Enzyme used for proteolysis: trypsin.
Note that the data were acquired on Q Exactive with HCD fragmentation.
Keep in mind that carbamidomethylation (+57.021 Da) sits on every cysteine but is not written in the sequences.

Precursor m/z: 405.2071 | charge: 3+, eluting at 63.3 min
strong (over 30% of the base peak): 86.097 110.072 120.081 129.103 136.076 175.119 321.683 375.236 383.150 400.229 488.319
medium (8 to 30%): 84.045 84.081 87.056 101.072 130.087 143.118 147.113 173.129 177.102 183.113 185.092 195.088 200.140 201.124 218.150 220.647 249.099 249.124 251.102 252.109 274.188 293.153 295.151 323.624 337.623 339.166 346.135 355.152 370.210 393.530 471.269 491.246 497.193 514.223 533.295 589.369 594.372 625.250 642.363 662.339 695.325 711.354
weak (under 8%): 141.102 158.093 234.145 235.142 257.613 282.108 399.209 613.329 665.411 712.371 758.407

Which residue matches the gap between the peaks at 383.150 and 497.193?
Gap: 114.043 | Match: asparagine (N) | Residue mass: 114.043

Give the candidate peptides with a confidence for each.
HGGMNQTITVR [0.90]

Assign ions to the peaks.
Imm-L/I 86.097
y3 375.236
y4 488.319
y1 175.119
b4 383.150
Imm-H 110.072
Imm-Q-17 84.045
Imm-Q 101.072
y5 589.369
b5 497.193
y2 274.188
Imm-N 87.056
b3 252.109
b6 625.250
b2 195.088
b5^2 249.099
a4 355.152
y1-17 158.093
prec-18^3 399.209

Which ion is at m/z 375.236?
Ion: y3. m/z: 375.236. Corresponds to the last 3 residues (TVR), charge 1+.